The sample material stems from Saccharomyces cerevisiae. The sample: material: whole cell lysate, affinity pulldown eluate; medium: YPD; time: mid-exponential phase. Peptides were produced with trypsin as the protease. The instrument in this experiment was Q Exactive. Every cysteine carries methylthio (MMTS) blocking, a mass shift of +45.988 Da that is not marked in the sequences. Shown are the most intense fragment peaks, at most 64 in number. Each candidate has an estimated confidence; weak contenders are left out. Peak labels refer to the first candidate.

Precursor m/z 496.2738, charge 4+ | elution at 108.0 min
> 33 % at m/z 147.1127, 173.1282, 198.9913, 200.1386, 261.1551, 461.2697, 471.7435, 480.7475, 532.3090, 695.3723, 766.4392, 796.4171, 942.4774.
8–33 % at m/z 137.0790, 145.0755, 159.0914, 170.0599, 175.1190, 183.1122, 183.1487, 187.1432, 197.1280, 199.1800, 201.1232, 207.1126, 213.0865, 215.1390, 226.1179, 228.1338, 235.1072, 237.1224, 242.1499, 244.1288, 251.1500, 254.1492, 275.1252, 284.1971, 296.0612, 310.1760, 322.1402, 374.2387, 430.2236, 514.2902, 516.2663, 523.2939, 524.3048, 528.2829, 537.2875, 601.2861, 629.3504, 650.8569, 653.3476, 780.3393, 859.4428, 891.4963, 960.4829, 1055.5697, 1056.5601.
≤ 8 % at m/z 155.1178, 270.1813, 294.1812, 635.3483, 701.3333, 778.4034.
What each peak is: 147.1127 = y1 | 173.1282 = internal-SL-CO | 183.1122 = internal-SL-H2O | 187.1432 = internal-IT-CO | 197.1280 = internal-IT-H2O | 200.1386 = internal-LN-CO | 201.1232 = internal-SL | 207.1126 = internal-YA-CO | 215.1390 = internal-IT | 228.1338 = internal-LN | 235.1072 = internal-YA | 242.1499 = b2 | 244.1288 = y2-NH3 | 251.1500 = internal-HI | 261.1551 = y2 | 275.1252 = internal-HH | 322.1402 = internal-YAS | 374.2387 = y3 | 430.2236 = b7++ | 461.2697 = y4 | 471.7435 = b8-H2O++ | 480.7475 = b8++ | 516.2663 = b4 | 528.2829 = b9-H2O++ | 532.3090 = y5 | 537.2875 = b9++ | 629.3504 = b5 | 635.3483 = b11-H2O++ | 695.3723 = y6 | 778.4034 = y7-H2O | 796.4171 = y7 | 859.4428 = b7 | 891.4963 = y8-H2O | 942.4774 = b8-H2O | 960.4829 = b8 | 1055.5697 = b9-H2O
Shortlist:
1) IQHHITETILTYASLNK (secure, 99%)
Calculated monoisotopic mass: 1981.0633 Da
Precursor mass error: +1.4 ppm
Bond coverage: 13 of 16
Protein match: Low-affinity phosphate transporter PHO91 (PHO91, P27514)
Taxon: Saccharomyces cerevisiae
Order not shown by the fragments: I1-Q2, T6-E7